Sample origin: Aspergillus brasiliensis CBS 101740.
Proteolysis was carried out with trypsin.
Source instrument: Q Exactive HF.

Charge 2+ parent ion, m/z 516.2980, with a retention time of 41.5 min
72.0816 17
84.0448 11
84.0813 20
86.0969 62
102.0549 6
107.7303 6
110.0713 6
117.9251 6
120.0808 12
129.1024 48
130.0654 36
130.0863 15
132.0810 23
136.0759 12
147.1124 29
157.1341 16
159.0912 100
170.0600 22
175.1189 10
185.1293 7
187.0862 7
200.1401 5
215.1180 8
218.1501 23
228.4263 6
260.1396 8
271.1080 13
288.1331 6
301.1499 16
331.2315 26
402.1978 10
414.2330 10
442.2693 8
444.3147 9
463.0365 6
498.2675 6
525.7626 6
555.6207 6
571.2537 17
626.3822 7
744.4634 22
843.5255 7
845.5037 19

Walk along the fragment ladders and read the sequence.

The precursor has m/z 516.2980 and charge 2+, which gives a neutral mass of 1030.581 Da.

y series, C-terminal residue first, counted from water plus a proton (19.018):
y1 147.1124: +128.0946 = K
y2 218.1501: +71.0377 = A
y3 331.2315: +113.0814 = L/I
y4 444.3147: +113.0832 = L/I
y ion 744.4634: +300.1487 = a gap, left open
y ion 845.5037: +101.0403 = T
From the last y ion to the whole peptide (MH+): 186.09 = W

Reading, N- to C-terminus: WT[300.1487 Da]LLAK (unresolved stretches are given as masses). Read L as L or I.

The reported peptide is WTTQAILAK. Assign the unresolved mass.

- TQA: calculated 300.143, observed 300.1487
The whole peptide comes to 1030.581 Da, against 1030.581 measured.

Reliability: 99%
Peaks accounted for:
W immonium: 159.0912
L/I immonium: 86.0969
y1-H2O: 129.1024
y1: 147.1124
y3: 331.2315
y2: 218.1501
y7: 744.4634
K-NH3 immonium: 84.0813
y8: 845.5037
b5-NH3: 571.2537
int(AI-CO): 157.1341
int(TQA): 301.1499
y1-NH3: 130.0863
Q-NH3 immonium: 84.0448
int(TQAI): 414.2330
int(TTQA): 402.1978
y4: 444.3147
a2: 260.1396
int(AI): 185.1293
y6-NH3: 626.3822
b2: 288.1331
y2-H2O: 200.1401